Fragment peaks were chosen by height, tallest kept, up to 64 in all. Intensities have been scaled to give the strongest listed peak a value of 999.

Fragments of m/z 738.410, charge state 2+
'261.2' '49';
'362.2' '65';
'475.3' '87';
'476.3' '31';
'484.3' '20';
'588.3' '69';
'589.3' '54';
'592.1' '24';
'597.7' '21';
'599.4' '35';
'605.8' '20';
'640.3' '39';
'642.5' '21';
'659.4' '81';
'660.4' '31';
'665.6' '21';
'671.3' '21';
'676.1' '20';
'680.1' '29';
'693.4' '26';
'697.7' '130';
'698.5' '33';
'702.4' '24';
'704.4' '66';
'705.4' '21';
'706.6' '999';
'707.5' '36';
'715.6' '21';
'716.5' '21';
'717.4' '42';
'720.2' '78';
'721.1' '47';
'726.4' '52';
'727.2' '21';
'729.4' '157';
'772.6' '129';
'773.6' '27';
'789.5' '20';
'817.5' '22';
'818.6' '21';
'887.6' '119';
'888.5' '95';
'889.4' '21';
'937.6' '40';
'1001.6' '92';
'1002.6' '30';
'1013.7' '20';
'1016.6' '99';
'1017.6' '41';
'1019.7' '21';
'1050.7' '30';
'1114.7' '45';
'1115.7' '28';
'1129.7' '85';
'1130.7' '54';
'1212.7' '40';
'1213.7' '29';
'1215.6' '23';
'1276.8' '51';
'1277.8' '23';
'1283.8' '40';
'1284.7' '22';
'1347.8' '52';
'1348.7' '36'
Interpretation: KAM[Oxidation]LEDLAILTGGK
Certainty: low
Other possibilities: KAM[Oxidation]LEDIAILTGGK (low)
Matched peaks (top candidate): y(3)+ at 261.2, y(4)+ at 362.2, y(5)+ at 475.3, y(5)+ M+1 at 476.3, y(6)+ at 588.3, b(5)+ at 589.3, y(7)-NH3+ at 642.5, y(7)+ at 659.4, y(7)+ M+1 at 660.4, b(6)+ at 704.4, b(6)+ M+1 at 705.4, precursor-H2O++ at 729.4, y(8)+ at 772.6, y(8)+ M+1 at 773.6, a(7)+ at 789.5, b(7)+ at 817.5, y(9)+ at 887.6, b(9)+ at 1001.6, b(9)+ M+1 at 1002.6, y(10)+ at 1016.6, y(10)+ M+1 at 1017.6, b(10)+ at 1114.7, b(10)+ M+1 at 1115.7, y(11)+ at 1129.7, y(11)+ M+1 at 1130.7, b(11)+ at 1215.6, y(12)+ at 1276.8, y(12)+ M+1 at 1277.8, y(13)+ at 1347.8, y(13)+ M+1 at 1348.7

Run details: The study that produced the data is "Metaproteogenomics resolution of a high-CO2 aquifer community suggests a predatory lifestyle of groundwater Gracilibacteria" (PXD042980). Metaproteogenomics of a high-CO2 cold-water geyser groundwater community enriched in Gracilibacteria, sampled over a 12-day time series. Groundwater was sequentially filtered onto 0.2-µm and 0.1-µm filters; metaproteomes were measured for a time series of 0.2-µm filters, pooled size fractions and a bulk 0.1-µm filter to infer Gracilibacteria lifestyle from expressed proteins. Conditions of this sample: organism: groundwater microbial community; material: filtered groundwater biomass; setting: high-CO2 cold-water geyser groundwater; extract: SDS protein extract, in-gel tryptic digest. Digestion of the proteins employed trypsin. The mass spectrometer used was LTQ Orbitrap Elite, with CID as the fragmentation method. Fragment masses are of low resolution, good to about 0.5 m/z.